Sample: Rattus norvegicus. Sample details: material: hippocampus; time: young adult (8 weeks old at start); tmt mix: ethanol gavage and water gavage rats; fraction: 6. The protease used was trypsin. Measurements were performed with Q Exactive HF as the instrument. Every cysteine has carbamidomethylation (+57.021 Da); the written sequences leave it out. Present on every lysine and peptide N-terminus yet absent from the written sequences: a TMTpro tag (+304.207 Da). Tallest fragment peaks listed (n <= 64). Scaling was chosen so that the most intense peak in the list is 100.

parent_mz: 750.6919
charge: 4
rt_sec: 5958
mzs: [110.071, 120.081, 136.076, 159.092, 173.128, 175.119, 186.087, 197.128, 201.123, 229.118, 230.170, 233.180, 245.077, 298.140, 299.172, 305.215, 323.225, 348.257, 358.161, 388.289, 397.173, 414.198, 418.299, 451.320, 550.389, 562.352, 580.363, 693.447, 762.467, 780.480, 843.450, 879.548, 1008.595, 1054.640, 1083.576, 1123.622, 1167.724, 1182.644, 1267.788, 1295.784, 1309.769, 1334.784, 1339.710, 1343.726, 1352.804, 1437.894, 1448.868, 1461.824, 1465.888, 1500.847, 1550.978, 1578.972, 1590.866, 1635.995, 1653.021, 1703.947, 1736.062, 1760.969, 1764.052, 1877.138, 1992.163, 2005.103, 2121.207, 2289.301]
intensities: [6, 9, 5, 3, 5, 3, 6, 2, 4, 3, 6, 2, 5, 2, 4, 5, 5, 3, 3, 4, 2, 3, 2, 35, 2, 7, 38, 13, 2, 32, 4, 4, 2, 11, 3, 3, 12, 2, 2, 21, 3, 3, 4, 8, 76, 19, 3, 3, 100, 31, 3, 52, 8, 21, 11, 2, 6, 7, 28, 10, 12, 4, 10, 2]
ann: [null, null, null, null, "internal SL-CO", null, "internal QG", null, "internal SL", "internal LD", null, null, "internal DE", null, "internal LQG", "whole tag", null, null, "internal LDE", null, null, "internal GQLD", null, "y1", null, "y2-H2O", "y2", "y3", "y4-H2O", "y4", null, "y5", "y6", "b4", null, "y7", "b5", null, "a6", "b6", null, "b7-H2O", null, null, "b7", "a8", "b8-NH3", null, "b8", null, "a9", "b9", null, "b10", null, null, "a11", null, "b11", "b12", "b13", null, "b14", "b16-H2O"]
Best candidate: SKTELQGLIGQLDEVSLEK
Estimated confidence: 99%
Mods: only the fixed ones; Elemental formula: C114[13C]21H230N26[15N]6O42; Monoisotopic mass: 2998.7372 Da; Mass error: +0.4 ppm; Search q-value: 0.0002; Source protein: BAG family molecular chaperone regulator 5 (Bag5, Q5QJC9); Position in protein: 306-324; Observed mass: 2998.738 Da; Stretches of unproven order: S1-E4